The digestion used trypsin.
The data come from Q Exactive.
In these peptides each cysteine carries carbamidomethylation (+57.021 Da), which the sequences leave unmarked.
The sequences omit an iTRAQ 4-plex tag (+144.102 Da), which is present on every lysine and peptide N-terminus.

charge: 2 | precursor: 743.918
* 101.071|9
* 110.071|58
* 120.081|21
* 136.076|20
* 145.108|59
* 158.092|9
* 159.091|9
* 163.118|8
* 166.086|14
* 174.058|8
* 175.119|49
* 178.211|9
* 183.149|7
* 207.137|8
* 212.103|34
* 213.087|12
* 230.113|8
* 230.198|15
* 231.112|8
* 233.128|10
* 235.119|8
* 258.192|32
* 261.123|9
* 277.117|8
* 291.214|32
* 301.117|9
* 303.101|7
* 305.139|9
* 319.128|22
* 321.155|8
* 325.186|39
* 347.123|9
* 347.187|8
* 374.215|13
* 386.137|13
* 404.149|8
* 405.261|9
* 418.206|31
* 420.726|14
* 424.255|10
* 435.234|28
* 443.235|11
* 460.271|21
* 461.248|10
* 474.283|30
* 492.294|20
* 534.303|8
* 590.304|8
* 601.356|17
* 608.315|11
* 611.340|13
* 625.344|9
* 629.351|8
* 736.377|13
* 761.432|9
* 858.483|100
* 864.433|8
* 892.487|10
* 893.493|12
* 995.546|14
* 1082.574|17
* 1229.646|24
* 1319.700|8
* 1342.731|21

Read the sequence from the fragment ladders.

Precursor m/z = 743.918, charge = 2+, neutral mass = 1485.821 Da.

y series, C-terminal end first, starting from the mass of water plus a proton (19.018):
y1 175.119: +156.101 = R
y3 435.234: +260.115 = a gap that may be L/I + M(+15.99), or P + Y (this step gives no order)
y4 534.303: +99.069 = V
y6 761.432: +227.129 = a gap that may be A + R, or L/I + N, or Q + V (this step gives no order)
y7 858.483: +97.051 = P
y8 995.546: +137.063 = H
y9 1082.574: +87.028 = S
y10 1229.646: +147.072 = F
From the last y ion to the intact peptide (MH+): 257.18 = L/I with the terminal +144.10

Beginning at a proton (1.007), read the b ions from the N-terminus:
b1 258.192: +257.185 = L/I with the terminal +144.10
b2 405.261: +147.069 = F
b3 492.294: +87.033 = S
b4 629.351: +137.057 = H

The steps fix LFSHP<gap 227.129>V<gap 260.115>R, where a mass stands for residues that they leave open. L = Leu or Ile.

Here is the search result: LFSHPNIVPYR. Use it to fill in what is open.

NI accounts for the 227.129 gap (calc. 227.127).
PY accounts for the 260.115 gap (calc. 260.116).
Its calculated mass is 1485.821 Da, and the precursor gives 1485.821.

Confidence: 0.99
Explained peaks: 175.119 [y1]; 435.234 [y3]; 534.303 [y4]; 761.432 [y6]; 858.483 [y7]; 995.546 [y8]; 1082.574 [y9]; 1229.646 [y10]; 258.192 [b1]; 405.261 [b2]; 492.294 [b3]; 629.351 [b4]; 420.726 [b6^2]; 158.092 [y1-NH3]; 321.155 [y2-NH3]; 418.206 [y3-NH3]; 474.283 [b3-H2O]; 611.340 [b4-H2O]; 230.198 [a1]; 601.356 [a4]; 212.103 [int(PN)]; 233.128 [int(PY-CO)]; 235.119 [int(HP)]; 261.123 [int(PY)]; 325.186 [int(PNI)]; 424.255 [int(PNIV)]; 110.071 [Imm-H]; 120.081 [Imm-F]; 136.076 [Imm-Y]; 145.108 [tag ion]